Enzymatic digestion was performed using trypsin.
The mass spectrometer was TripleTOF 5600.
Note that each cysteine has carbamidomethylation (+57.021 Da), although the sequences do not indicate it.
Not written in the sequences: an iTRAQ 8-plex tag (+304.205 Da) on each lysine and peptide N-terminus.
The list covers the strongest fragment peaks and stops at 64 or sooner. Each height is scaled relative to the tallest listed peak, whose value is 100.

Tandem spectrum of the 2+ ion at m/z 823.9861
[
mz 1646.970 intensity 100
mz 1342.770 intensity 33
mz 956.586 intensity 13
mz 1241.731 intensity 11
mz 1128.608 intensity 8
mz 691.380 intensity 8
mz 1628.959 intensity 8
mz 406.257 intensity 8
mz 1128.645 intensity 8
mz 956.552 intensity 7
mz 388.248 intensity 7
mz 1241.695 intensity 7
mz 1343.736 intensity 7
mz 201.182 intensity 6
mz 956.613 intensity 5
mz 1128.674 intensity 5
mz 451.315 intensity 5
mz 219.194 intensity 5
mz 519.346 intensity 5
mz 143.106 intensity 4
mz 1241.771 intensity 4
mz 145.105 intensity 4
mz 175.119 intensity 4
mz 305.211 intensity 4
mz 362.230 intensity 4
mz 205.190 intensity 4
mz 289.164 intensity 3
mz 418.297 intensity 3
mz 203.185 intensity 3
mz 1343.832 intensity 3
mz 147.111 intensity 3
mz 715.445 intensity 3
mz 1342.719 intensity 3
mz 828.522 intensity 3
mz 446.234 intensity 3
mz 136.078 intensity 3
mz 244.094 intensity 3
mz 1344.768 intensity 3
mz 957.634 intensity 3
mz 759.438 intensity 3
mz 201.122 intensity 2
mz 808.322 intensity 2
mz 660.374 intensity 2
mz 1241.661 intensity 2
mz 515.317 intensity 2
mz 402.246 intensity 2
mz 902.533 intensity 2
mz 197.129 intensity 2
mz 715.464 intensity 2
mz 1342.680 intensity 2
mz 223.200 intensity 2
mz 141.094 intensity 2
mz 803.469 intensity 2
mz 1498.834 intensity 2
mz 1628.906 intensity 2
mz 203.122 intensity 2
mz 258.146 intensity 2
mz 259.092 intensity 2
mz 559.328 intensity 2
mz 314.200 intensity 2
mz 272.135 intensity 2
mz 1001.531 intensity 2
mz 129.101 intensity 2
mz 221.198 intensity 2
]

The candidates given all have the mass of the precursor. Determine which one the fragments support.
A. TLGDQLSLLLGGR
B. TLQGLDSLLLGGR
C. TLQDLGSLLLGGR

Candidate A. b and y ions that find a matching peak: 11 for A, 8 for B and 8 for C.

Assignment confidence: high
Fragment annotation: y1 (175.119), y3 (289.164), y4 (402.246), y7 (715.445), y8 (828.522), y9 (956.586), y11 (1128.645), y12 (1241.731), b1 (406.257), b2 (519.346), b4 (691.380), y3-NH3 (272.135), parent (1646.970), intact tag (305.211)